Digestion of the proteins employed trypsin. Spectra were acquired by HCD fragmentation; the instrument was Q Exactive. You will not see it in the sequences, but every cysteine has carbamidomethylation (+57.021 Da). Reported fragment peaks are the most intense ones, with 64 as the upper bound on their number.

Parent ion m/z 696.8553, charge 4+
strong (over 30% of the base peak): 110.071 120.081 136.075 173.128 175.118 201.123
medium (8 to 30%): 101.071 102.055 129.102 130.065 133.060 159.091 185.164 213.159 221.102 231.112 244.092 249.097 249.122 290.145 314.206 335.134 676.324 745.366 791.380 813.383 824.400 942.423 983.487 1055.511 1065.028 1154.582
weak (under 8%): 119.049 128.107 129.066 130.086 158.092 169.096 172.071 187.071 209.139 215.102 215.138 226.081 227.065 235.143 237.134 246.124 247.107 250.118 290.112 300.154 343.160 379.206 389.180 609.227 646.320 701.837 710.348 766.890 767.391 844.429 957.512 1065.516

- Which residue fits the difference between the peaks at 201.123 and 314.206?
  The observed gap, 113.083, agrees with the residue mass of leucine or isoleucine (L/I), 113.084.

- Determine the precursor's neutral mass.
  2783.392 Da, from (m/z − 1.00728) × 4.

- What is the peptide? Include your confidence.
  1. SLIVDQYGNYVIQHVIEHGSLEDR (almost certain)

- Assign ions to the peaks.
  101.071 imm. Q
102.055 imm. E
110.071 imm. H
136.075 imm. Y
158.092 y1-NH3
172.071 internal GN
173.128 a2
175.118 y1
185.164 internal IV-CO
201.123 b2
209.139 internal HV-CO
213.159 internal IV
215.102 internal VD
237.134 internal HV
244.092 internal DQ
290.145 y2
314.206 b3
335.134 internal YGN
343.160 internal VDQ
379.206 internal IQH
646.320 y11^2+
676.324 y6
701.837 y12-NH3^2+
710.348 y12^2+
766.890 y13^2+
767.391 y13^2+ isotope
791.380 y20^3+
813.383 y7
824.400 y21^3+
942.423 y8
983.487 y17^2+
1055.511 y9
1065.028 y18^2+
1154.582 y10

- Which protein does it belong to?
  BMA-PUF-9 (Bma-puf-9, A0A0H5SHI1), residues 574 to 597 (shared; other genes: 2).

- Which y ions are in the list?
  y1, y2, y6, y7, y8, y9, y10, y11, y12, y13, y17, y18, y20 and y21.